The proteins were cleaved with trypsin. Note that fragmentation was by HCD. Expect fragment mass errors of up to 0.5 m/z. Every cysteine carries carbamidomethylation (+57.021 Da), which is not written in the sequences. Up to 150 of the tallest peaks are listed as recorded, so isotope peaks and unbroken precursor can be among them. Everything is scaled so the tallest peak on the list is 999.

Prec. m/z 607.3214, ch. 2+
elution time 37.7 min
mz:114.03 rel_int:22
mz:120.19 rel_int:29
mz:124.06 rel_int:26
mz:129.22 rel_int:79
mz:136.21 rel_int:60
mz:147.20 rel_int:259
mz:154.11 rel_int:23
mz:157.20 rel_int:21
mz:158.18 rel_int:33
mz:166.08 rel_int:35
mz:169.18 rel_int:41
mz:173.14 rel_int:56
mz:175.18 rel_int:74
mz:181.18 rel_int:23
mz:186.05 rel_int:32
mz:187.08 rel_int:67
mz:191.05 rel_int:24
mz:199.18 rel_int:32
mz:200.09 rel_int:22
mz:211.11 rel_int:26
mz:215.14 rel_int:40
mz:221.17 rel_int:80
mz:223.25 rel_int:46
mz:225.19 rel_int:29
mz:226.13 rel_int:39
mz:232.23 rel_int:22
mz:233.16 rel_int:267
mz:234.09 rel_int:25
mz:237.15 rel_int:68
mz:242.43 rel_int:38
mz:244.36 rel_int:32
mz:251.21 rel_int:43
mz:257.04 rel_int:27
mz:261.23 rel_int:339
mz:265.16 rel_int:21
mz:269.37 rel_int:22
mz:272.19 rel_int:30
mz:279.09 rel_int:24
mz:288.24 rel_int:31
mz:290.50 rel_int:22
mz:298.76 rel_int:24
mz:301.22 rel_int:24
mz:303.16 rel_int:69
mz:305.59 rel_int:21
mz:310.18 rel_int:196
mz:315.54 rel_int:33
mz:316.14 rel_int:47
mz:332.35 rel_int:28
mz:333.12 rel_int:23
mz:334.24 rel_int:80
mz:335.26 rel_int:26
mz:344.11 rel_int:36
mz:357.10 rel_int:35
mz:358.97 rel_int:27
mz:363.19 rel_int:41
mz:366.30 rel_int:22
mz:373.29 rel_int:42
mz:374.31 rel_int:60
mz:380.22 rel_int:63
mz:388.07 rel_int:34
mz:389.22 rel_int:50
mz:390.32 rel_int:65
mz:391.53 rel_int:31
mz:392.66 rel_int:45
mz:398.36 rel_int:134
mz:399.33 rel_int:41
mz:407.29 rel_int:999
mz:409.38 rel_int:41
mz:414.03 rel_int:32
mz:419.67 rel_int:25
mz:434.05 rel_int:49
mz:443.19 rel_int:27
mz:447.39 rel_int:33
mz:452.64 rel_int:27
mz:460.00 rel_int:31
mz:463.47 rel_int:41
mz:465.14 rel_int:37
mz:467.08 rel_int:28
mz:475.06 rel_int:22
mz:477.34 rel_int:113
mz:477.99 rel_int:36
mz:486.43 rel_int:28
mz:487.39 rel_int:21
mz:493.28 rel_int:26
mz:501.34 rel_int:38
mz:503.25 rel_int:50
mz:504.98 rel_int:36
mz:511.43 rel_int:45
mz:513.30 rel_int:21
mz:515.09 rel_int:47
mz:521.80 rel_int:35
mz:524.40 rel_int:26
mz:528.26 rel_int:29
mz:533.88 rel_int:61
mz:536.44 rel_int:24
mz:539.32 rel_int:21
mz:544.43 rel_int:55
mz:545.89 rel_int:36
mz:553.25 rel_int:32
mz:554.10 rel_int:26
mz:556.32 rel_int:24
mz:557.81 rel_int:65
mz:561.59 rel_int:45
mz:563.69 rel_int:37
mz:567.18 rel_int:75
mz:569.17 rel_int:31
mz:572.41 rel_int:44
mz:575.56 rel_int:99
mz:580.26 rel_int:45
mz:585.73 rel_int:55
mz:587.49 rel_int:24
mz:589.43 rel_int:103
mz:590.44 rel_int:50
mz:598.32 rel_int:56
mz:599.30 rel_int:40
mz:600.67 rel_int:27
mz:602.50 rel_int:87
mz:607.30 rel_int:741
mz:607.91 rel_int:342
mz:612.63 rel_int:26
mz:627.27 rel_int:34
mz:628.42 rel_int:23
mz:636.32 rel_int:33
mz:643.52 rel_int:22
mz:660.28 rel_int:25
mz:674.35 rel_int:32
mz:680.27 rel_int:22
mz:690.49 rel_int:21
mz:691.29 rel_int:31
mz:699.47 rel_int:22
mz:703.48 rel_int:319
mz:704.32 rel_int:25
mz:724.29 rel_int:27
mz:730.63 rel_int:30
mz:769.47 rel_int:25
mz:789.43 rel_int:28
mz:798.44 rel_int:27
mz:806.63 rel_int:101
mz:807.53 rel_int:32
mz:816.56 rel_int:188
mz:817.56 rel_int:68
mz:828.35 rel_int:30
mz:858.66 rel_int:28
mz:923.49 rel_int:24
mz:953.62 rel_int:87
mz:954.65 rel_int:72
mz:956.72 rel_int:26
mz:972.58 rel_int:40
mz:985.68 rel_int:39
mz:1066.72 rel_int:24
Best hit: M[+15.9949]LHLTVEQAR 99%
Calculated mass: 1212.6285 Da; Precursor error: -0.2 ppm; Backbone bonds with an ion: 8 of 9; Measured neutral mass: 1212.628 Da
Labelled peaks:
120.19	a1
175.18	y1
233.16	a2
261.23	b2
374.31	y3
380.22	b3-H2O
398.36	b3
399.33	b3+i
477.34	y8^2
503.25	y4
511.43	b4
602.50	y5
703.48	y6
704.32	y6+i
816.56	y7
817.56	y7+i
953.62	y8
1066.72	y9